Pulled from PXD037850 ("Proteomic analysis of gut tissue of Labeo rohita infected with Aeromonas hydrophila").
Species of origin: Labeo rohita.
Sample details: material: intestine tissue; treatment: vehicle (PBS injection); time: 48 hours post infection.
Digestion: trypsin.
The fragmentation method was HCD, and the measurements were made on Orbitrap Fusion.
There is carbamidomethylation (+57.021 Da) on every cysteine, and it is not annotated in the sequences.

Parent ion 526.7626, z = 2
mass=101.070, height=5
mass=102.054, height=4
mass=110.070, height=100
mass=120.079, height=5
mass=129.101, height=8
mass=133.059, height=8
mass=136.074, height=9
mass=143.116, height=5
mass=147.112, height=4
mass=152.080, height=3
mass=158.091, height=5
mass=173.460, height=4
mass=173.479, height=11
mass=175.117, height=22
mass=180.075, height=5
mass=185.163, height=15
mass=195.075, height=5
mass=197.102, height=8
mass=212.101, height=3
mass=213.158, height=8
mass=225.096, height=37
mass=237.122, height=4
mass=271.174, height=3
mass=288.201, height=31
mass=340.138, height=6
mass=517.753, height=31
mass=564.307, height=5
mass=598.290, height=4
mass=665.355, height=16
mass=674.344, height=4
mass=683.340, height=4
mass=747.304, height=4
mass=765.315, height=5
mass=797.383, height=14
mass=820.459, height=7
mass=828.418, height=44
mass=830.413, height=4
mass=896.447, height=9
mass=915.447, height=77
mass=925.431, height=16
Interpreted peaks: immonium H (110.070); y7 (915.447); y6 (828.418); b2 (225.096); y2 (288.201); precursor-18^2 (517.753); y1 (175.117); y5 (665.355); immonium Y (136.074); a2 (197.102); y4 (564.307); b6 (765.315); y1-17 (158.091); immonium F (120.079); immonium E (102.054); b6-18 (747.304); y2-17 (271.174)
Leading candidate: HSYTFELR
P(correct): 99%
Competing matches: none close
PTMs: none | Cleavages seen: 6 of 7 | Taxon: Labeo rohita | Residues the ladder does not order: F5-E6